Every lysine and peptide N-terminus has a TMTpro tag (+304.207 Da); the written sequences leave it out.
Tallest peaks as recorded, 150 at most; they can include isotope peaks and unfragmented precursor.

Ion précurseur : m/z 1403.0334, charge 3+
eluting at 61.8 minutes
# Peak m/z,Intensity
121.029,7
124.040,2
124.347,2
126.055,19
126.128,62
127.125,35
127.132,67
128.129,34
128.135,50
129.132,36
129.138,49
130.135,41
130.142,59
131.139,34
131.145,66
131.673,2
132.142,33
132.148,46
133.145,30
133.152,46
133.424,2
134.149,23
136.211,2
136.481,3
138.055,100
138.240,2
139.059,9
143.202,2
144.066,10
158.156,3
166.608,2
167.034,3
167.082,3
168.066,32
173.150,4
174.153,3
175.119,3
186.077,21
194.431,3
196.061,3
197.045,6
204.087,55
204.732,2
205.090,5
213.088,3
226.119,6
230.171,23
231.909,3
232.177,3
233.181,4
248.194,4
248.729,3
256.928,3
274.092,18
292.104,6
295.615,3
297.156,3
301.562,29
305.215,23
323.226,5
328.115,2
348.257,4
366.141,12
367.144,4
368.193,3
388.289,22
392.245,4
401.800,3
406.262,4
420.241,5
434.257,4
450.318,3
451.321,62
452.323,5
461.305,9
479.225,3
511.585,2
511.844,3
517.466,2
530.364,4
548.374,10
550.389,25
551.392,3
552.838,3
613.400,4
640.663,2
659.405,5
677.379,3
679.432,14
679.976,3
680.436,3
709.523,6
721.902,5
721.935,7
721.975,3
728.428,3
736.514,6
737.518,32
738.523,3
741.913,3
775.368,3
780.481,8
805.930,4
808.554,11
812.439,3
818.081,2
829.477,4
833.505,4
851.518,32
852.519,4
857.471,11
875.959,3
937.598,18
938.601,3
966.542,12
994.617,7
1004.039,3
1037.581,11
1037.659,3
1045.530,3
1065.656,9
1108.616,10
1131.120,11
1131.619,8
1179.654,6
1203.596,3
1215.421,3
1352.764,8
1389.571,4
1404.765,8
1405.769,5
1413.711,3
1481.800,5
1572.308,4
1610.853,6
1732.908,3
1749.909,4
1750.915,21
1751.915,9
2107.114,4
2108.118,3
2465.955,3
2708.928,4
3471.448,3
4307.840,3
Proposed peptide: KAEGAGTEEEGT[Phospho]PKES[Phospho]EPQAAADATEVK
Posterior probability: 99%
Chemical formula: C148[13C]28H290N36[15N]8O68P2
Calculated mass: 4206.0765 Da
Error: +0.5 ppm
Share of listed intensity explained: 64%
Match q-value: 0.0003
Species: Mus musculus
Stretches of unproven order: G6-E8, G11-E17, P18-Q19
Ions assigned: 451.32 (y1); 550.39 (y2); 679.43 (y3); 780.48 (y4); 851.52 (y5); 966.54 (y6); 1037.58 (y7); 1108.62 (y8); 1179.65 (y9); 1404.77 (y11); 737.52 (b1); 808.55 (b2); 937.60 (b3); 994.62 (b4); 1065.66 (b5); 1352.76 (b8); 1481.80 (b9); 1610.85 (b10); 805.93 (b10++); 833.51 (y5-H2O); 1131.12 (y16-H3PO4++); 552.84 (b6-H2O++); 1750.92 (b12-H3PO4); 875.96 (b12-H3PO4++); 709.52 (a1); 1037.66 (a5); 297.16 (int PQA); 368.19 (int PQAA); 659.41 (int PKE); 305.22 (tag ion); 126.13 (reporter); 127.13 (reporter); 127.13 (reporter); 128.13 (reporter); 128.14 (reporter); 129.13 (reporter); 129.14 (reporter); 130.14 (reporter); 130.14 (reporter); 131.14 (reporter); 131.15 (reporter); 132.14 (reporter); 132.15 (reporter); 133.15 (reporter); 133.15 (reporter); 134.15 (reporter); 452.32 (y1 isotope); 551.39 (y2 isotope); 680.44 (y3 isotope); 738.52 (b1 isotope); 852.52 (y5 isotope); 938.60 (b3 isotope); 1131.62 (y16-H3PO4++ isotope); 1405.77 (y11 isotope); 1751.92 (b12-H3PO4 isotope)

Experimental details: The sample analysed here came from Mus musculus. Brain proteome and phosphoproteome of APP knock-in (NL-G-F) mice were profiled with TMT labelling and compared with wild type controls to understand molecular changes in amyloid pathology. Brains lysed, digested, labeled with 16 TMT tags and pooled; basic pH RP fractionation, 95% phosphopeptide enrichment and 5% whole proteome; nano-LC 2.5 h (proteome) or 4 h (phospho) gradient on Q Exactive HF. Sample conditions: material: brain. Digestion of the proteins employed trypsin. The measurements used Q Exactive HF as the mass spectrometer and HCD for fragmentation.